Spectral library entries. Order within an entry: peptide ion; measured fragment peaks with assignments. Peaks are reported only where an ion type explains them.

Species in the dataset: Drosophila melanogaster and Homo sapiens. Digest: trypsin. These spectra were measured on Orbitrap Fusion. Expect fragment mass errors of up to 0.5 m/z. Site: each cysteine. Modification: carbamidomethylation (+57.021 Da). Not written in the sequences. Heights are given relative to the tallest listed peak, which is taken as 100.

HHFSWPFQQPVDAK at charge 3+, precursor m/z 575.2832
120.2 17 Imm-F
129.2 29 y1-H2O or b2-H2O^2
147.2 17 y1
159.1 35 Imm-W
218.2 51 y2
257.1 12 b2-H2O
265.3 11 y5^2
275.2 51 b2
333.2 28 y3
348.3 20 b5^2
396.9 34 b6^2
404.2 23 b3-H2O
422.2 23 b3
432.2 9 y4
470.3 9 b7^2
491.2 18 b4-H2O
509.2 20 b4
511.2 12 y5-H2O
515.4 23 y9^2
529.3 100 y5
530.3 37 y5+i
639.3 23 y6-H2O
657.3 13 y6
677.2 38 b5-H2O
678.2 21 b5-H2O+i
695.2 67 b5
696.2 31 b5+i
785.3 25 y7
786.3 12 y7+i
932.4 20 y8
933.3 11 y8+i
939.3 14 b7
1029.4 11 y9
Estimated probability: 0.99

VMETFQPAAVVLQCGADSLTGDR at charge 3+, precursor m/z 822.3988
175.3 25 y1
203.3 38 a2
231.3 31 b2 or b4^2
347.3 31 y3
360.3 18 b3
448.3 38 y4
449.3 10 y4+i
461.3 13 b4
526.5 17 y10^2
561.3 18 y5
587.5 13 b11^2
590.4 19 y11^2 or b5-H2O
608.3 11 b5
648.4 56 y6
649.3 18 y6+i
718.3 13 b6-H2O
736.3 31 b6
737.3 12 b6+i
763.3 44 y7
764.3 15 y7+i
834.3 22 y8
835.3 12 y8+i
865.6 17 y17^2
891.4 100 y9
892.3 45 y9+i
920.6 9 y18-H2O^2
975.4 31 b9
976.3 17 b9+i
1034.3 12 y10-NH3
1051.4 98 y10
1052.3 52 y10+i
1074.4 28 b10
1075.4 17 b10+i
1173.5 10 b11
1179.4 31 y11
1180.3 19 y11+i
1292.5 13 y12
1293.5 10 y12+i
Estimated probability: 0.99

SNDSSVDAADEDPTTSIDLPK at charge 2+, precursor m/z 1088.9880
147.0 15 y1
202.0 30 b2
226.1 20 y2-H2O
244.1 100 y2
300.0 15 b3-NH3
317.1 36 b3
357.1 26 y3
386.1 17 b4-H2O
404.1 23 b4
472.2 33 y4
491.1 11 b5
572.2 30 b6-H2O
585.2 19 y5
590.1 11 b6
672.3 27 y6
687.1 11 b7-H2O
705.2 22 b7
758.1 14 b8-H2O
773.3 43 y7
774.3 24 y7+i
776.1 15 b8
847.2 10 b9
971.4 95 y9
1086.4 36 y10
1330.5 11 y12
Estimated probability: 0.99